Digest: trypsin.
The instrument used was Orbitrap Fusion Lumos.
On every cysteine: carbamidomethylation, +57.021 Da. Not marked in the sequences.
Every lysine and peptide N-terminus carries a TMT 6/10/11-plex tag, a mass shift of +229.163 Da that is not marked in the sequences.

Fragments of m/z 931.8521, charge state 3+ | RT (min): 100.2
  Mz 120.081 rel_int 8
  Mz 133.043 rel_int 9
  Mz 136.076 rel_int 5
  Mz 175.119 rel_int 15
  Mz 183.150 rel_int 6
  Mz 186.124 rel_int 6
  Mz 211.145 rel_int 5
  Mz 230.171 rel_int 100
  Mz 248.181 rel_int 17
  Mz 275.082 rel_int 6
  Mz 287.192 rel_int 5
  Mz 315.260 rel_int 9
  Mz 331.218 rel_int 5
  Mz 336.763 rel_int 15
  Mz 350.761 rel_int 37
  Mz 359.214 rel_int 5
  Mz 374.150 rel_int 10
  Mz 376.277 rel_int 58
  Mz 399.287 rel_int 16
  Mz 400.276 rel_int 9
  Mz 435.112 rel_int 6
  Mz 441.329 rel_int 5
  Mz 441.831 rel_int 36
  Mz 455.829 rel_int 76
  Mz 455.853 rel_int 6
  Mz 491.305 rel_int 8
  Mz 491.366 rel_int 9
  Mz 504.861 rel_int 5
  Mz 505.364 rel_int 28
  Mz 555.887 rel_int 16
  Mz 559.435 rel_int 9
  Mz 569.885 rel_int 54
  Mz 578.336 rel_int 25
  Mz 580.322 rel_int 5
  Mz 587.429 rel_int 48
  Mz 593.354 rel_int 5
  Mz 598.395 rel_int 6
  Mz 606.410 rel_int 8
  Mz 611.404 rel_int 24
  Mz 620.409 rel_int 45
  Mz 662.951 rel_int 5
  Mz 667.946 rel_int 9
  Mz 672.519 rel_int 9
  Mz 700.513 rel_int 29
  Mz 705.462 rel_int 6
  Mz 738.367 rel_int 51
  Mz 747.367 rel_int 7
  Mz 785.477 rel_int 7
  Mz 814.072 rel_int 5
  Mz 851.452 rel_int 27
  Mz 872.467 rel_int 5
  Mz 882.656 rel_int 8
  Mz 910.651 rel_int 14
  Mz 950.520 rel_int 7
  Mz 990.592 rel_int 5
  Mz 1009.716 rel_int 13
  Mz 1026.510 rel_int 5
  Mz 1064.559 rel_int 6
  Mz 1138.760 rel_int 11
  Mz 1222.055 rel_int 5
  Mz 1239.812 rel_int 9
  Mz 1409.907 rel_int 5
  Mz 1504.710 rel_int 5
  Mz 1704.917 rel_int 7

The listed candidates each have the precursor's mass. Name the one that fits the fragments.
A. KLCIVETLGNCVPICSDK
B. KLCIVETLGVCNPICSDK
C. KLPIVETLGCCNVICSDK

C, i.e. KLPIVETLGCCNVICSDK. Matches among the b and y ions: 8 for A, 8 for B and 22 for C.

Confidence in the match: 0.99
Annotated peaks:
mz,ion
230.171,tag ion
455.829,b4^2
376.277,y1
569.885,b6^2
738.367,y4
587.429,b1
620.409,b7^2
350.761,b2^2
700.513,b2
505.364,b5^2
851.452,y5
578.336,y3
611.404,b7-H2O^2
399.287,b3^2
910.651,b4
1009.716,b5
1138.760,b6
374.150,int CNV
1239.812,b7
133.043,C(cam) immonium
667.946,b8-H2O^2
559.435,a1
672.519,a2
491.305,y2
882.656,a4
785.477,b10^2
950.520,y6
183.150,int LP-CO
275.082,int CN
705.462,b9^2
1064.559,y7
435.112,int CCN
211.145,int LP
1409.907,b9